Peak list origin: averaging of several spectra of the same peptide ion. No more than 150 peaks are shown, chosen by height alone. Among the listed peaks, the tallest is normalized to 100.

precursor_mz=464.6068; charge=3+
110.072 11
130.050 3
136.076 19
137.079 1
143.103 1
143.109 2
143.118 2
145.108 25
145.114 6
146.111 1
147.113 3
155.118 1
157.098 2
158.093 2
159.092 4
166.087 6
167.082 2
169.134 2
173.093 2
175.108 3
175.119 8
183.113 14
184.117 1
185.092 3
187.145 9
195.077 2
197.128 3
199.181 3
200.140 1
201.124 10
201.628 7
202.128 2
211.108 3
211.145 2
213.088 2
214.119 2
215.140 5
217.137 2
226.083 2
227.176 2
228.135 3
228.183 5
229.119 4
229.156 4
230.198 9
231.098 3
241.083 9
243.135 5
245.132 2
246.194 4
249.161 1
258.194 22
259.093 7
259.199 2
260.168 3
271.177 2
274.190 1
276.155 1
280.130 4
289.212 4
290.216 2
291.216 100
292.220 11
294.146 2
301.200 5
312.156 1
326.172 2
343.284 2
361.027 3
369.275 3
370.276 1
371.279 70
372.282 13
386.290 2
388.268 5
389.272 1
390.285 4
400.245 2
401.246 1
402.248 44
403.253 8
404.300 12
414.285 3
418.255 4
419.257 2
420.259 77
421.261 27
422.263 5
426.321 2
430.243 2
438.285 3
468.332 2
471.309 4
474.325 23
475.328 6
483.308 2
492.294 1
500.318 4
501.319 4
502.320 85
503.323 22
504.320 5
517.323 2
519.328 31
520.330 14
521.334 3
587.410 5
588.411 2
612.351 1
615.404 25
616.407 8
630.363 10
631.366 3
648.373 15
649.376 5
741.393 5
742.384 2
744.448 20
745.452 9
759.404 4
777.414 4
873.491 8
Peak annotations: tag ion (145.11), tag ion 13C (146.11), EV-CO internal (201.12), EV-CO internal 13C (202.13), EV-H2O internal (211.11), IE-CO internal (215.14), LM-CO internal (217.14), EV internal (229.12), a1+ (230.20), EE-CO internal (231.10), EE-H2O internal (241.08), IE internal (243.14), LM internal (245.13), b1+ (258.19), EE internal (259.09), b1+ 13C (259.20), y3++ (260.17), y1-NH3+ (274.19), y1+ (291.22), y1+ 13C (292.22), a2+ (343.28), b2+ (371.28), b2+ 13C (372.28), y2-H2O+ (402.25), y2-H2O+ 13C (403.25), y2+ (420.26), y2+ 13C (421.26), y2+ 13C2 (422.26), a3+ (474.33), a3+ 13C (475.33), y3-H2O+ (501.32), b3+ (502.32), b3+ 13C (503.32), b3+ 13C2 (504.32), y3+ (519.33), y3+ 13C (520.33), y3+ 13C2 (521.33), a4+ (587.41), a4+ 13C (588.41), b4+ (615.40), b4+ 13C (616.41), y4-H2O+ (630.36), y4-H2O+ 13C (631.37), y4+ (648.37), y4+ 13C (649.38), b5+ (744.45), b5+ 13C (745.45), y5-H2O+ (759.40), y5+ (777.41), b6+ (873.49)
Best match: [+144.1021]-ILMIEEVEK[+144.1021]
Chance of being right: 99%
Modifications: an iTRAQ 4-plex tag on the N-terminus and an iTRAQ 4-plex tag on K9; Molecular formula: C57[13C]6H110N12[15N]2O18S; Calculated monoisotopic mass: 1390.7985 Da; Cleavages seen: 8 of 8; Residues the ladder does not order: none

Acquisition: Sampled organism(s): Plasmodium falciparum. Fragmentation method: HCD.